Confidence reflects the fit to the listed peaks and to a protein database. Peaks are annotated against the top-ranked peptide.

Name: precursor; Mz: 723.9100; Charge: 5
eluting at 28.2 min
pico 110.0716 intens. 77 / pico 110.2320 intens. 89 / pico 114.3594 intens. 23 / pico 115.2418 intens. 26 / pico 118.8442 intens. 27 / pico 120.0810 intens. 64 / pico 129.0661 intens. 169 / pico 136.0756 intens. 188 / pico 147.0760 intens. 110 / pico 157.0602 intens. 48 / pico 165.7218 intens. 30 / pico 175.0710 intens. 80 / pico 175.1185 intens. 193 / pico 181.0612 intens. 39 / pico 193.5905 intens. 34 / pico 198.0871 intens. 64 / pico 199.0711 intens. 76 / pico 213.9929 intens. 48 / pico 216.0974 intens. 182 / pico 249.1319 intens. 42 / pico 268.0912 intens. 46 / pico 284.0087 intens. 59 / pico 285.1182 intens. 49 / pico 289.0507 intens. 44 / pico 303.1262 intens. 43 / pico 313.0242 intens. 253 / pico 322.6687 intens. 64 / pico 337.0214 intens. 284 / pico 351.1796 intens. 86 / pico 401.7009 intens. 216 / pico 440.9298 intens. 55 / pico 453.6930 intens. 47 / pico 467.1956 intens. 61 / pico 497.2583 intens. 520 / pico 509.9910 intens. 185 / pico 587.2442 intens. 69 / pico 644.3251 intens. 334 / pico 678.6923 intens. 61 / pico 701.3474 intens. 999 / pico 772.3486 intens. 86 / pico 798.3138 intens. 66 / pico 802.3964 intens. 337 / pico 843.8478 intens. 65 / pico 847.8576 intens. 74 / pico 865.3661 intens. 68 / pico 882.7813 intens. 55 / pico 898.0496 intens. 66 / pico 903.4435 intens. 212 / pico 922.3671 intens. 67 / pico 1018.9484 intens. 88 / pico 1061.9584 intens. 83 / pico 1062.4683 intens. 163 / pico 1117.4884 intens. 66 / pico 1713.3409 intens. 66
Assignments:
175.1185 y1 +R
497.2583 y4 +GQH
249.1319 y4++
644.3251 y5 +F
322.6687 y5++
701.3474 y6 +G
351.1796 y6++
802.3964 y7 +T
401.7009 y7++
903.4435 y8 +T
772.3486 y15++
1061.9584 y21++
175.0710 b2 +SS
303.1262 b3 +Q
1117.4884 y22-NH3++
157.0602 b2-H2O
285.1182 b3-H2O
147.0760 a2
198.0871 internal SQ-H2O
216.0974 internal SQ
110.0716 Imm-H
120.0810 Imm-F
136.0756 Imm-Y
1062.4683 y21++ 13C
Assignment: SSQSNYGQHGSGSSQSSGYGQHGSSSGQTTGFGQHR with an M+1 precursor
Reliability: 85%
Lower-ranked matches: anything else [15%]
Mods: none | Elemental formula: C144H212N52O59 | Theoretical neutral mass: 3613.5187 Da | Share of listed intensity explained: 65% | Bonds covered: 10 of 35 | Source protein: Filaggrin-2 (FLG2, Q5D862) | Protein positions: 994-1029 | Organism: Homo sapiens | Residues whose order the peaks leave open: S4-Q15, S16-Q21, H22-Q28, G33-H35

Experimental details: Material from Homo sapiens was analysed. The enzyme used for digestion was trypsin. The technique used to fragment the peptides was HCD.